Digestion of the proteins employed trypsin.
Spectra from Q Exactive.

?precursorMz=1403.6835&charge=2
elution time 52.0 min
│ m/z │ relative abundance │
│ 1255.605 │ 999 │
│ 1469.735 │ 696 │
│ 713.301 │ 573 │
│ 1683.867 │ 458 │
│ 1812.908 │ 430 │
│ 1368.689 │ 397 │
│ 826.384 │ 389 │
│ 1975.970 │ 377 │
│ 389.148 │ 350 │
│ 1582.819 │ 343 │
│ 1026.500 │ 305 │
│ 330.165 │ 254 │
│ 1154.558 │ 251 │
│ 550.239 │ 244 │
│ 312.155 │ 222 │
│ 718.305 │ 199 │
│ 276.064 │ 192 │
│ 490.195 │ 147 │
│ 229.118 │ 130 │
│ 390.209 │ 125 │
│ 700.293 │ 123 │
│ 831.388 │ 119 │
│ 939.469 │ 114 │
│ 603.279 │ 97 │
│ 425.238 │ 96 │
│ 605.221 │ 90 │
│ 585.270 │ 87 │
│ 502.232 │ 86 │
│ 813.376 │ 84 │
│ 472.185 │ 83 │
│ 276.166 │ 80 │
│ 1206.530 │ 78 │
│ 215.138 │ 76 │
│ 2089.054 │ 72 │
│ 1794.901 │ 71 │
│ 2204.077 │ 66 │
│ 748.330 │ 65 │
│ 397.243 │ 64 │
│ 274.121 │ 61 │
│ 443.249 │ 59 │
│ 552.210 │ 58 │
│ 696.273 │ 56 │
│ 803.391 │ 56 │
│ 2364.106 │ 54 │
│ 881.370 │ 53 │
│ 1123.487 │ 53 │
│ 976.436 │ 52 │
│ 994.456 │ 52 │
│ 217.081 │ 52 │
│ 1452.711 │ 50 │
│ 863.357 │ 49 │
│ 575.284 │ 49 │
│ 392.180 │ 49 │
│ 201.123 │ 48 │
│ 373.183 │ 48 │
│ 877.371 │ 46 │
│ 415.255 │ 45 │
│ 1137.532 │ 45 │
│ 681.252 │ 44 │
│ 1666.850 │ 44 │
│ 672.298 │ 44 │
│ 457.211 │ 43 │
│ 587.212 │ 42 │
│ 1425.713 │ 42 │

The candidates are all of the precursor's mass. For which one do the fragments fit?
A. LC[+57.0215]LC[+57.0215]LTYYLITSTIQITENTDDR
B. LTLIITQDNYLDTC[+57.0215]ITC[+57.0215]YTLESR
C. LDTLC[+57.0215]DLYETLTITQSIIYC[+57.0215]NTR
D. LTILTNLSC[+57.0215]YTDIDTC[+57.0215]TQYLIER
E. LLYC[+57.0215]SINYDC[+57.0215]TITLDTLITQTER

LDTLC[+57.0215]DLYETLTITQSIIYC[+57.0215]NTR, candidate C. The b and y ions that match come to 1 for A, 1 for B, 26 for C, 1 for D and 0 for E.

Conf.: 99%
Marked peaks: 1255.61 y10, 1469.74 y12, 713.30 y5, 1683.87 y14, 1812.91 y15, 1368.69 y11, 826.38 y6, 1975.97 y16, 389.15 internal LC[+57.0215]D, 1582.82 y13, 1026.50 y8, 330.17 b3, 1154.56 y9, 550.24 y4, 312.16 b3-H2O, 718.31 b6, 276.06 internal C[+57.0215]D, 490.20 internal DTLC[+57.0215], 229.12 b2, 390.21 y3, 700.29 b6-H2O, 831.39 b7, 939.47 y7, 603.28 b5, 425.24 b4-H2O, 585.27 b5-H2O, 502.23 internal LC[+57.0215]DL, 813.38 b7-H2O, 276.17 y2, 1206.53 b10-H2O, 215.14 internal TL, 2089.05 y17, 1794.90 y15-H2O, 2204.08 y18, 274.12 internal LC[+57.0215], 443.25 b4, 552.21 internal C[+57.0215]DLY, 696.27 y5-NH3, 803.39 a7, 2364.11 y19, 1123.49 b9, 976.44 b8-H2O, 994.46 b8, 217.08 internal DT, 1452.71 y12-NH3, 575.28 a5, 392.18 internal DLY, 201.12 a2, 373.18 y3-NH3, 415.26 a4, 1137.53 y9-NH3, 1666.85 y14-NH3